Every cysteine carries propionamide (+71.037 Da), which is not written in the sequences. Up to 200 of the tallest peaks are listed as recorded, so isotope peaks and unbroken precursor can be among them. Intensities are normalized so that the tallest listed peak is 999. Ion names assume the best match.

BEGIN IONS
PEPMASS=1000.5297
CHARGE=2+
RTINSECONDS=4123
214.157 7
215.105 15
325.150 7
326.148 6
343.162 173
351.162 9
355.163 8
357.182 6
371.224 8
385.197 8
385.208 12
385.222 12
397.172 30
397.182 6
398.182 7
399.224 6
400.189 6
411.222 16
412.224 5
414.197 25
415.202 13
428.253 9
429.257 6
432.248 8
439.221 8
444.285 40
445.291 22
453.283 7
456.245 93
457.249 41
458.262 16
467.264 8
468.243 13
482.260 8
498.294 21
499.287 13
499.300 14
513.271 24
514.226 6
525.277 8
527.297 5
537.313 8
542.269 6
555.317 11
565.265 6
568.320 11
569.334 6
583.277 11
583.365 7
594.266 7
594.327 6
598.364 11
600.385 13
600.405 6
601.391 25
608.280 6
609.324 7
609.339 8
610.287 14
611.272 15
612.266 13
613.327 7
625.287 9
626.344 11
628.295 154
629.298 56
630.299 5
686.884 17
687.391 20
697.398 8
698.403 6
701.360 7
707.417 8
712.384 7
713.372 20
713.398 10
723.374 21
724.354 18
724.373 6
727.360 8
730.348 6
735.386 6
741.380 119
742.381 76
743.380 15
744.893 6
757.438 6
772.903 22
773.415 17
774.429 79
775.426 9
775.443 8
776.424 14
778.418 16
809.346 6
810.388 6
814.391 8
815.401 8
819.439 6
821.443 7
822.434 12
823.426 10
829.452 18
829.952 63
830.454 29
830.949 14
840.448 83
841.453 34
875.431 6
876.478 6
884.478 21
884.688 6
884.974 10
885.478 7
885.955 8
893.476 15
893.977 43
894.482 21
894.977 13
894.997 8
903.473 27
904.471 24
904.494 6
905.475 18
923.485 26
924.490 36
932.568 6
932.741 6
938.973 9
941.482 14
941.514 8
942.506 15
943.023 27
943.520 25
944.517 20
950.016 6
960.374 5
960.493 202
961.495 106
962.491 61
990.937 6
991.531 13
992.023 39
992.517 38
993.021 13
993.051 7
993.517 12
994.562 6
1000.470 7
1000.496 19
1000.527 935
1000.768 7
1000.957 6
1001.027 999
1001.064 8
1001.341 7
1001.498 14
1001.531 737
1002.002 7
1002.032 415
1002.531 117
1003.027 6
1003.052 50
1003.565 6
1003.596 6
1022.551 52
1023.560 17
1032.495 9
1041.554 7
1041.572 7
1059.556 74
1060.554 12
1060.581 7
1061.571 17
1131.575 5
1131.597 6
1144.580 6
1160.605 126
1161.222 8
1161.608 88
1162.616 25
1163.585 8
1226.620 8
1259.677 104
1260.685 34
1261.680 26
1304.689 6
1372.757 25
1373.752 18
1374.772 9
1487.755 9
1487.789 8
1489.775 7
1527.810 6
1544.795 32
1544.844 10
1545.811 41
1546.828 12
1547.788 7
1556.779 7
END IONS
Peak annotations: y4 444.285 | y5 600.385 | y6 774.429 | y7 903.473 | y8 960.493 | y9 1059.556 | y10 1160.605 | y11 1259.677 | y12 1372.757 | y12 2+ 686.884 | y13 1487.789 | y14 1544.795 | y14 2+ 772.903 | y15 2+ 829.452 | y16 2+ 893.476 | y17 2+ 943.023 | b2 215.105 | b3 343.162 | b4 456.245 | b5 513.271 | b6 628.295 | b7 741.380 | b8 840.448 | b9 941.482 | b12 1226.620 | b14 1556.779 | y5-NH3 583.365 | y9-H2O 1041.554 | y13-H2O 2+ 735.386 | y14-NH3 1527.810 | y16-H2O 2+ 884.478 | b3-H2O 325.150 | b4-NH3 439.221 | b6-H2O 610.287 | b6-NH3 611.272 | b7-H2O 723.374 | b7-NH3 724.354 | b8-H2O 822.434 | b8-NH3 823.426 | b9-H2O 923.485 | b10-H2O 1022.551 | b16-NH3 2+ 875.431 | a4 428.253 | parent-H2O 2+ 991.531 | parent-NH3 2+ 992.023 | parent 2+ 1000.527 | int. GDIV 385.208 | int. IGDI 399.224 | int. QIGD 414.197 | int. QIGD iso1 415.202 | y4 iso1 445.291 | b4 iso1 457.249 | b6 iso1 629.298 | b6 iso2 630.299 | y12 2+ iso1 687.391 | b7-H2O iso1 724.373 | b7 iso1 742.381 | b7 iso2 743.380 | y6 iso1 775.426 | b8 iso1 841.453 | y16-H2O 2+ iso1 884.974 | y16-H2O 2+ iso2 885.478 | y7 iso1 904.471 | y7 iso2 905.475 | y17 2+ iso1 943.520 | y8 iso1 961.495 | y8 iso2 962.491 | parent-NH3 2+ iso1 992.517 | parent-NH3 2+ iso2 993.021 | parent-NH3 2+ iso3 993.517 | parent 2+ iso1 1001.027 | b10-H2O iso1 1023.560 | y9 iso1 1060.554 | y10 iso1 1161.608 | y10 iso2 1162.616 | y11 iso1 1260.685 | y11 iso2 1261.680 | y12 iso1 1373.752 | y14 iso1 1545.811
Top hit: DVQIGDIVTVGECRPLSK
P(correct): 0.99
Calculated monoisotopic mass: 1999.0408 Da
Matched intensity: 65%
Protein: Small ribosomal subunit protein uS17 (RPS11, P62280)
Taxon: Homo sapiens
Order not shown by the fragments: P15-K18

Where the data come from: The sample derives from Homo sapiens. The sample: material: cerebral cortex; clinical group: chronic traumatic encephalopathy; extract: sarkosyl-insoluble fraction. The protein sample was treated with trypsin for digestion. The spectra were recorded on timsTOF Pro.